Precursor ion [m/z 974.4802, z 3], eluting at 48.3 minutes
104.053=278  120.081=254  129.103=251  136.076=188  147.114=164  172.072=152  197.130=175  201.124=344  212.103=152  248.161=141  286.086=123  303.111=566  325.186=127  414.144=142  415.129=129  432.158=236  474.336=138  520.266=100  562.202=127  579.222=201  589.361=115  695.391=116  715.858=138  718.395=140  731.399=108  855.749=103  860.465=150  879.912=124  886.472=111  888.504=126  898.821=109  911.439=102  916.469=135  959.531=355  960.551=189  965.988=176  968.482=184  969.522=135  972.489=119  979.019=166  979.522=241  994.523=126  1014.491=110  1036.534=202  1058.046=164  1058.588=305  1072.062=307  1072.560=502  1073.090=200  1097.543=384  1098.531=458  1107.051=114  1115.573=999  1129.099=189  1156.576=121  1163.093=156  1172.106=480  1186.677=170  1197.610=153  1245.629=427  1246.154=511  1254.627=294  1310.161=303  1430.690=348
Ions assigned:
147.114 → y(1)
248.161 → y(2)
474.336 → y(4)
589.361 → y(5)
718.395 → y(6)
888.504 → y(8)
959.531 → y(9)
1058.588 → y(10)
1186.677 → y(11)
886.472 → y(16)^2
979.019 → y(18)^2
1036.534 → y(19)^2
1072.062 → y(20)^2
1115.573 → y(21)^2
1172.106 → y(22)^2
1245.629 → y(23)^2
1310.161 → y(24)^2
172.072 → b(2)
303.111 → b(3)
432.158 → b(4)
579.222 → b(5)
129.103 → y(1)-H2O
1107.051 → y(21)-NH3^2
1163.093 → y(22)-H2O^2
286.086 → b(3)-NH3
414.144 → b(4)-H2O
415.129 → b(4)-NH3
562.202 → b(5)-NH3
968.482 → precursor-H2O^3
201.124 → int IS
104.053 → immonium M
120.081 → immonium F
979.522 → y(18)^2 isotope
1072.560 → y(20)^2 isotope
Sequence: NGMEFISADGQDDINKQVAAVEDLITK
Confidence: almost certain
Precursor error: +2.2 ppm | Explained intensity: 61% | Protein match: Periplasmic binding protein/LacI transcriptional regulator (Celly_2882, F0RBP9) | Position in protein: 87-113 | Taxon: Cellulophaga lytica | Observed mass: 2920.419 Da | Residues the ladder does not order: N1-G2, G10-Q11, D12-K16, A20-V21

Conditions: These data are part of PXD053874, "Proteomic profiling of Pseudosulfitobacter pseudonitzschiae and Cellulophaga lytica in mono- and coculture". Species in the dataset: Cellulophaga lytica and Pseudosulfitobacter pseudonitzschiae. Conditions of this sample: material: cells from agar colonies; medium: RMAR agar (1.2% agar). For digestion, trypsin was used. How were the spectra acquired? On Orbitrap Exploris 480, using HCD.